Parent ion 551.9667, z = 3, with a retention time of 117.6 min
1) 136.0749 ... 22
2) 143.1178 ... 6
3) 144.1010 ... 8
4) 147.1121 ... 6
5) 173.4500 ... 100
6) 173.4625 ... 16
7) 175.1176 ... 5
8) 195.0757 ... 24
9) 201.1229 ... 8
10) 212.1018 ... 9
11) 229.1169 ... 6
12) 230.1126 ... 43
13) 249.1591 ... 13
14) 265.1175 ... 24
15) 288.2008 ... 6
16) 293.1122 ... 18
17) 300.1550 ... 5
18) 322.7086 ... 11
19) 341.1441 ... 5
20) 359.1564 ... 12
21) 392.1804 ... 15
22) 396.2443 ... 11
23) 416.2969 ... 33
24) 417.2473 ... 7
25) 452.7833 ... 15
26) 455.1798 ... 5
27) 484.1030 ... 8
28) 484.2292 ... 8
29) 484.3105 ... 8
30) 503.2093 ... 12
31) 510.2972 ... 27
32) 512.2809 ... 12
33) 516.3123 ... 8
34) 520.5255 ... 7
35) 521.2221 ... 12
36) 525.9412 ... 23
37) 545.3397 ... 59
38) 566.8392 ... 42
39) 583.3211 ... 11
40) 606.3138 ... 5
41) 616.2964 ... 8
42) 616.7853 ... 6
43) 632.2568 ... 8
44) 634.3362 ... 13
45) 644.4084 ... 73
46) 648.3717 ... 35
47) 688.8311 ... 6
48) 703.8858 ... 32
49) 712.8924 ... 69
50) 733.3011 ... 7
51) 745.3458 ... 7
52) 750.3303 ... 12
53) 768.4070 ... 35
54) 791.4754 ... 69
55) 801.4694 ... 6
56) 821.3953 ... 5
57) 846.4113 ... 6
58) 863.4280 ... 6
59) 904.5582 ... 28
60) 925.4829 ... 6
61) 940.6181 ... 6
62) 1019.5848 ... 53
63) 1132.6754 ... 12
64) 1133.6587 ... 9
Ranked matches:
1. TQEYIDLFVELRK (confidence 99%)
Modified residues: none
Theoretical neutral mass: 1652.8774 Da
Mass error: +0.5 ppm
Matched intensity: 67%
Bonds covered: 10 of 12
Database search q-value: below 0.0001
Order not fixed by the main ion series: T1-Q2, L11-R12
Assigned peaks: {"Imm-Y": 136.0749, "y1": 147.1121, "internal ID-CO": 201.1229, "b2-H2O": 212.1018, "internal ID": 229.1169, "b2": 230.1126, "internal EY-CO": 265.1175, "internal EY": 293.1122, "y5++": 322.7086, "b3-H2O": 341.1441, "b3": 359.1564, "internal YID": 392.1804, "y6++": 396.2443, "y3": 416.2969, "y7++": 452.7833, "y8++": 510.2972, "internal EYID": 521.2221, "y4": 545.3397, "y9++": 566.8392, "y5": 644.4084, "y10++": 648.3717, "y11-H2O++": 703.8858, "y11++": 712.8924, "b6-NH3": 733.3011, "b6": 750.3303, "y12-NH3++": 768.4070, "y6": 791.4754, "y7": 904.5582, "y8": 1019.5848, "y9": 1132.6754}

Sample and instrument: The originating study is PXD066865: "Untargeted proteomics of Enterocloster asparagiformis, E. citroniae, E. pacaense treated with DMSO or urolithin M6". Recorded for this sample: material: cell lysate; treatment: vehicle (DMSO); time: 4 h. The digestion used trypsin. Which instrument? Orbitrap Fusion.